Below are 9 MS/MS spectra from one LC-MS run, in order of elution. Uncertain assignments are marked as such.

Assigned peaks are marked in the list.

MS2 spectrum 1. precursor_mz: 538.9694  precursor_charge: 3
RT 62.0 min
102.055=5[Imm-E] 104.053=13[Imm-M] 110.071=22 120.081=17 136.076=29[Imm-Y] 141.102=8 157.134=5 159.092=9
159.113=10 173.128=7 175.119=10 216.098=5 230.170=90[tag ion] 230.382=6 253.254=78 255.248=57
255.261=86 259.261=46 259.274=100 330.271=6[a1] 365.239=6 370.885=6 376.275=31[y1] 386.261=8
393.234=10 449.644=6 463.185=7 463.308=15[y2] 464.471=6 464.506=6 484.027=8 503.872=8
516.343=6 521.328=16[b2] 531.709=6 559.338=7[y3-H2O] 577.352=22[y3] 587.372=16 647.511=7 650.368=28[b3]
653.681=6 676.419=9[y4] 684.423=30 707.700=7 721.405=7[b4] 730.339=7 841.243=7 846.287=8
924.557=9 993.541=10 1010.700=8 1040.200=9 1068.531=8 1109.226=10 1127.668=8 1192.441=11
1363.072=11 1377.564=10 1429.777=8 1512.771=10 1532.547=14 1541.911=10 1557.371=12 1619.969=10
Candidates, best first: {"K[+229.1629]YEAMSVNSK[+229.1629]": "95%"}
Theoretical neutral mass: 1613.8853 Da
Bond coverage: 7 of 9
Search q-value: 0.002

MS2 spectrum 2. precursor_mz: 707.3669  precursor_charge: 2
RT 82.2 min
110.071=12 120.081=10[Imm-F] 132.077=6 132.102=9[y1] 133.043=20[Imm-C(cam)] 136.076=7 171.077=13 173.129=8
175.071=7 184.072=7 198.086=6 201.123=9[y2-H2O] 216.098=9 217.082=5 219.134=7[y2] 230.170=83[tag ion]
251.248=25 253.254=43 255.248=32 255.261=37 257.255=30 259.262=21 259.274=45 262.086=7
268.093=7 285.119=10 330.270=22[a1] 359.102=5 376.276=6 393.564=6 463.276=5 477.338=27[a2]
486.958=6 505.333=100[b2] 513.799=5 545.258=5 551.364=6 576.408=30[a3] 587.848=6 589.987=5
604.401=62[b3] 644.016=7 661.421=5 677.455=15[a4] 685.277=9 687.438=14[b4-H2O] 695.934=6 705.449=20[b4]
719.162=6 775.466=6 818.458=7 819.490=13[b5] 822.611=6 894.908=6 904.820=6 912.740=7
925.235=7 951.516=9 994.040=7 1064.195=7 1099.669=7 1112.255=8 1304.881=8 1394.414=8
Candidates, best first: {"K[+229.1629]FVTNC[+57.0215]TDSI": "85%", "none of these": "15%"}
Theoretical neutral mass: 1412.7173 Da
Bond coverage: 6 of 9
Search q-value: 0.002

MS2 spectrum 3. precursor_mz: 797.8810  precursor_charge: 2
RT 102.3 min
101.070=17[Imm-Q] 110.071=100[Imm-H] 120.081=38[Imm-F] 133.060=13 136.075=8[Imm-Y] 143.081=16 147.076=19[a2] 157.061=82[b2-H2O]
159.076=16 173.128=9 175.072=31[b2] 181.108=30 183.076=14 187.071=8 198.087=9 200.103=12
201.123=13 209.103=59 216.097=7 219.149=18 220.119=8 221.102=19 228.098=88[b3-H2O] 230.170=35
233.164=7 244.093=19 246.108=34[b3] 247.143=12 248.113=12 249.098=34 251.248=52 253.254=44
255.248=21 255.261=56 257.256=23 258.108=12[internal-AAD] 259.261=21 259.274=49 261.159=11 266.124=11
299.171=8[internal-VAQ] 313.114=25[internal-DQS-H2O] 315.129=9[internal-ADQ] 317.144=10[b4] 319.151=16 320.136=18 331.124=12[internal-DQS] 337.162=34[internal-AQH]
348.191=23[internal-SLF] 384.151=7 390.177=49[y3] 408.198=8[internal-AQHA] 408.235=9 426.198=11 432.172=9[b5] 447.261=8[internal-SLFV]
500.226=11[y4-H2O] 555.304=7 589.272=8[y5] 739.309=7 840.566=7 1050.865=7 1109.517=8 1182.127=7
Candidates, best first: {"SSAADQSLFVAQHAY": "65%", "none of these": "35%"}

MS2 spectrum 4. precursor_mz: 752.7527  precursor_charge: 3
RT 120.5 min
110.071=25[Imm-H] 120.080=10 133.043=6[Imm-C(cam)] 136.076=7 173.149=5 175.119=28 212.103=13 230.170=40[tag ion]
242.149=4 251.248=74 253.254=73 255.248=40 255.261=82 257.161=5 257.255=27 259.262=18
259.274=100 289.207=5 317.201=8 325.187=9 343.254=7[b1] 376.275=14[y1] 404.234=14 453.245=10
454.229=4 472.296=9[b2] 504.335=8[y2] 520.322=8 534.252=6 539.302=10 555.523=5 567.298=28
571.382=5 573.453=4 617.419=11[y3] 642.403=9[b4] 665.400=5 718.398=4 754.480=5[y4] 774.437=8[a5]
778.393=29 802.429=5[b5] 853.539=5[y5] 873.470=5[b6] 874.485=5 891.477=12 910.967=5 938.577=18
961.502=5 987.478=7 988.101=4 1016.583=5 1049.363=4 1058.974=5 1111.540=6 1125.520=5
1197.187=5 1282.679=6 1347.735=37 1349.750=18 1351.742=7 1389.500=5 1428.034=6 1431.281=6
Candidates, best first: {"[+229.1629]-LELGC[+57.0215]ASNSEIVHLQK[+229.1629]": "90%"}
Theoretical neutral mass: 2255.2349 Da
Bond coverage: 10 of 15
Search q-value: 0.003
Peptide ends: one end was not made by the enzyme

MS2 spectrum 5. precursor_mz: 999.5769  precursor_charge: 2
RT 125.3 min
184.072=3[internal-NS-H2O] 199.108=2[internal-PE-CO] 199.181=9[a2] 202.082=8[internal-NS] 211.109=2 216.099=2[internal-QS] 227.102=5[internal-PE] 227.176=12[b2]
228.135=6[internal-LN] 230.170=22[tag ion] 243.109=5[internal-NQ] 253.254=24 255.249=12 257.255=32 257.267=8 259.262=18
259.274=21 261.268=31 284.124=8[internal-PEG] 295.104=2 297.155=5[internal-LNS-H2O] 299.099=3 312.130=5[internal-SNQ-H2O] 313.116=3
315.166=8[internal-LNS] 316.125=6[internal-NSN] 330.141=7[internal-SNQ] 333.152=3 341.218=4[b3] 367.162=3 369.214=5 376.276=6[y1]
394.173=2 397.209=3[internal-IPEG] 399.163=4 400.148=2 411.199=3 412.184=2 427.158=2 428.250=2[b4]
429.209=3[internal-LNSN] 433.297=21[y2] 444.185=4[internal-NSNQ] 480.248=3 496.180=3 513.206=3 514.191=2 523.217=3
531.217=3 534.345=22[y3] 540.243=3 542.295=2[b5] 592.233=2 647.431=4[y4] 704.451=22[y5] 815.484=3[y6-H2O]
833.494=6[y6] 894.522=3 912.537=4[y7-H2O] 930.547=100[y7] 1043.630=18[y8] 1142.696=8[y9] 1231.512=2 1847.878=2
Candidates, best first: {"ILNSNQSVVIPEGLTGK[+229.1629]": "99%"}
Theoretical neutral mass: 1997.1360 Da
Bond coverage: 13 of 16
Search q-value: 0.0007

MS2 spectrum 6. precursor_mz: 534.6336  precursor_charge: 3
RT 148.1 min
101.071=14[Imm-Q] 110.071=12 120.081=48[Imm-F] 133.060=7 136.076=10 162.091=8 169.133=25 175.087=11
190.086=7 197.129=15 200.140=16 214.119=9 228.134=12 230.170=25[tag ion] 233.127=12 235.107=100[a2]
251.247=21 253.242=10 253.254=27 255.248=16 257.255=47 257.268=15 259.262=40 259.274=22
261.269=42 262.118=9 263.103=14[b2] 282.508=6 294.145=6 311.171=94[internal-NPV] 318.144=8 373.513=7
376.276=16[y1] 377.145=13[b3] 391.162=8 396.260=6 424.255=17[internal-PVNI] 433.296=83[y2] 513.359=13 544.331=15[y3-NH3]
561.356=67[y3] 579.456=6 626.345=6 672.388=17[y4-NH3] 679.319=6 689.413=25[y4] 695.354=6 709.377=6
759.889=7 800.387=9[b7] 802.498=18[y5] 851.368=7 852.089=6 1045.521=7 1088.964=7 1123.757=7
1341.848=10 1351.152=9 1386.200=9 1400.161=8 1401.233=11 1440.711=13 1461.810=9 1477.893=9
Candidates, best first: {"DFNPVNILQQGK[+229.1629]": "99%"}
Theoretical neutral mass: 1600.8776 Da
Bond coverage: 7 of 11
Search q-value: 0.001

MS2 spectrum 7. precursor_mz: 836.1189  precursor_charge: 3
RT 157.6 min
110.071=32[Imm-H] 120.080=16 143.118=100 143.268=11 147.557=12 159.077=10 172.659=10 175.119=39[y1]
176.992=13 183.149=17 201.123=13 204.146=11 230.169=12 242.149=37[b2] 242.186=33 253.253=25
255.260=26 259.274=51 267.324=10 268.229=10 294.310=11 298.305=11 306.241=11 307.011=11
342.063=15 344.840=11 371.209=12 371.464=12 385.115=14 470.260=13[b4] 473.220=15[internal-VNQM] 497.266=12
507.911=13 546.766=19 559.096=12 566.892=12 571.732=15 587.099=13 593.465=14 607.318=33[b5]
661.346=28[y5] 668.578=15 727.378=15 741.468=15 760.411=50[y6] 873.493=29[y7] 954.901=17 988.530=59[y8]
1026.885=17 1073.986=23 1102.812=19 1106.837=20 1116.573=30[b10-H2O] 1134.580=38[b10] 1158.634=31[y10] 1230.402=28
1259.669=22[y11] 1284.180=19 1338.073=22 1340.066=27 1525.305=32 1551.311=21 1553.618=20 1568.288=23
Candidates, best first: {"LQVEHPITESITGIDIVNQMIR": "99%"}
Theoretical neutral mass: 2505.3261 Da
Bond coverage: 11 of 21
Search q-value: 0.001

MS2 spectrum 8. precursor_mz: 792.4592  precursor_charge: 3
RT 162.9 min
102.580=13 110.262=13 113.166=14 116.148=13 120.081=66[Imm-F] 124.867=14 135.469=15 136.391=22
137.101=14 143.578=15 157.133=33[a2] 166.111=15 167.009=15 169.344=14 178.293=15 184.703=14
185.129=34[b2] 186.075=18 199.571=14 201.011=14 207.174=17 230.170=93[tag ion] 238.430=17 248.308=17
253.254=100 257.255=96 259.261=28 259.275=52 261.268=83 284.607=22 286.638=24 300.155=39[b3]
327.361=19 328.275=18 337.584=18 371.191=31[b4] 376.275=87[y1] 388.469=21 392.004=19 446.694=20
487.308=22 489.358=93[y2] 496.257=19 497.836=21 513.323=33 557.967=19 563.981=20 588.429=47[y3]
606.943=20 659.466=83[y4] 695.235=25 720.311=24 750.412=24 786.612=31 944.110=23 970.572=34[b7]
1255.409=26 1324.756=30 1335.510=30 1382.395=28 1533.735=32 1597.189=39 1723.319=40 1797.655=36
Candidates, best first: {"ALDALK[+229.1629]EFNADDAIAVLK[+229.1629]": "90%"}
Theoretical neutral mass: 2374.3514 Da
Bond coverage: 8 of 17
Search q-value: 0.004

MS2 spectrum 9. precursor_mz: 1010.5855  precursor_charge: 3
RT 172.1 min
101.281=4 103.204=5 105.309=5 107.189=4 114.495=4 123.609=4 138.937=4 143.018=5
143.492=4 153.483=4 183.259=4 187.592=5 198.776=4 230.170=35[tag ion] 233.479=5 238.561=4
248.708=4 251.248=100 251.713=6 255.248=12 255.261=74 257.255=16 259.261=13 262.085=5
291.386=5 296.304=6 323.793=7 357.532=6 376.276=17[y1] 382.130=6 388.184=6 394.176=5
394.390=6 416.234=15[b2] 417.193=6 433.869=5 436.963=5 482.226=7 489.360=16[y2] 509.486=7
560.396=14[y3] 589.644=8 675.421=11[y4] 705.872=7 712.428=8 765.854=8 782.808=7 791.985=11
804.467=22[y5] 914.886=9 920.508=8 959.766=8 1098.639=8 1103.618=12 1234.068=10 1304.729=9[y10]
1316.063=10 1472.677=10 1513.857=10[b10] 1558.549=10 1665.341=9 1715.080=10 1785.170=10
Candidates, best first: {"[+229.1629]-ADIK[+229.1629]DENGVLVLTTANIEDALK[+229.1629]": "90%"}
Theoretical neutral mass: 3028.7265 Da
Bond coverage: 8 of 21
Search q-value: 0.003
Peptide ends: one end was not made by the enzyme

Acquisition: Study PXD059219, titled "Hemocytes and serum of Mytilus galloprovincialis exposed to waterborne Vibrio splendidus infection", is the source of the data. Sample organism: Mytilus galloprovincialis. Sample details: run type: fraction series; material: hemocytes; tmt mix: 5 control and 5 Vibrio splendidus infected pools; fraction: high pH fraction 5. The peptides come from proteins digested with trypsin. The peptides were measured on LTQ Orbitrap Elite.